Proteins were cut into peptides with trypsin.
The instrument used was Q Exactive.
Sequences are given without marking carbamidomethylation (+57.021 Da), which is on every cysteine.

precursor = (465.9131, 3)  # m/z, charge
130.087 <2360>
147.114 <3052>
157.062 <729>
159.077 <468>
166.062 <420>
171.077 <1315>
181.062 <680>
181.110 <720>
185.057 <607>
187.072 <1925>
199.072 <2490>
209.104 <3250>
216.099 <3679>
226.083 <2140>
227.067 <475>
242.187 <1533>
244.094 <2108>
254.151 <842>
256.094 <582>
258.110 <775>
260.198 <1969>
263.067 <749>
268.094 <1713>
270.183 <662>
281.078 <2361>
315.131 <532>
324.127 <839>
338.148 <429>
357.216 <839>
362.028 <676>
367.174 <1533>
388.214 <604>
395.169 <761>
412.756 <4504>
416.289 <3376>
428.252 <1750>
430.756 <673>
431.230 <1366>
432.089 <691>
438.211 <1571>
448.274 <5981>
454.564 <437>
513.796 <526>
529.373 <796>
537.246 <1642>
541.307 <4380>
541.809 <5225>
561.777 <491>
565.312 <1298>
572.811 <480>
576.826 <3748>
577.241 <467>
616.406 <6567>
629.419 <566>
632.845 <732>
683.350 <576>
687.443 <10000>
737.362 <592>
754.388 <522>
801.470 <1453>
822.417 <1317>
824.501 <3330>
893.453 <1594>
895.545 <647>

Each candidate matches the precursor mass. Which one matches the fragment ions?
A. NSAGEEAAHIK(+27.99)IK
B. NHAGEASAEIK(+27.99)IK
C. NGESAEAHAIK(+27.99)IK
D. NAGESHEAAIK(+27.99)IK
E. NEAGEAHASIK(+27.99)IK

Chosen: E (NEAGEAHASIK(+27.99)IK). Matched b and y ions by option: 4 for A, 5 for B, 4 for C, 4 for D and 14 for E.

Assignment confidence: fairly confident
Peak annotations: 147.114 y1, 260.198 y2, 416.289 y3, 529.373 y4, 616.406 y5, 687.443 y6, 824.501 y7, 412.756 y7^2, 895.545 y8, 448.274 y8^2, 541.307 y10^2, 576.826 y11^2, 244.094 b2, 315.131 b3, 130.087 y1-NH3, 242.187 y2-H2O, 226.083 b2-H2O, 227.067 b2-NH3, 216.099 a2, 159.077 int AS, 181.110 int AH-CO, 187.072 int GE, 209.104 int AH, 258.110 int EAG, 270.183 int IK(+27.99), 338.148 int EAH, 357.216 int SIK(+27.99), 367.174 int AHAS, 395.169 int GEAH, 428.252 int ASIK(+27.99), 541.809 y10^2 M+1